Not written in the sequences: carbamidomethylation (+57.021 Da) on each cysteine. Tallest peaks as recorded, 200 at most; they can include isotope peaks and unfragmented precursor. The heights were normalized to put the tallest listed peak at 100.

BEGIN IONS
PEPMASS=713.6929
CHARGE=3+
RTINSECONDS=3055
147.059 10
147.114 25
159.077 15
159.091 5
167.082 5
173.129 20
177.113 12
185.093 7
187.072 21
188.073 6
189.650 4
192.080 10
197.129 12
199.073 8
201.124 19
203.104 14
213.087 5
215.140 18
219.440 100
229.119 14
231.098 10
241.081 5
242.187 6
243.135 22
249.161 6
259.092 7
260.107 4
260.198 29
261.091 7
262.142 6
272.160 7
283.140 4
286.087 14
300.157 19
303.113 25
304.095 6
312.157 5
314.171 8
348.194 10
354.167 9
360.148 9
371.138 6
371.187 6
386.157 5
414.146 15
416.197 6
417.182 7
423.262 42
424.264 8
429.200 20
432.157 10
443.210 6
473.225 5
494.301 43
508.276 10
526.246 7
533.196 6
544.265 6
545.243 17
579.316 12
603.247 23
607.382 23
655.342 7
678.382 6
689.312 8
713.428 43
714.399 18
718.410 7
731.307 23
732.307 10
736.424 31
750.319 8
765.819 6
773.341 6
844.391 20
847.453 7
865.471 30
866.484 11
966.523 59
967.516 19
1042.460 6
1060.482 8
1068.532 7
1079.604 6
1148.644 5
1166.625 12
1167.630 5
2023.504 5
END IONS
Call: unidentified

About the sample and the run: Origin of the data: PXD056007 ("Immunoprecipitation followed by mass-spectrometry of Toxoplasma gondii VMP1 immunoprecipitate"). The specimen is from Toxoplasma gondii RH. Recorded for this sample: strain: RH TIR1; material: tachyzoites grown in human foreskin fibroblasts; genotype: parental (RHTIR1); treatment: no auxin (IAA); time: 48 h post-infection; extract: anti-HA immunoprecipitate. enzyme=trypsin. The mass spectrometer used was Q Exactive HF, with HCD as the fragmentation method.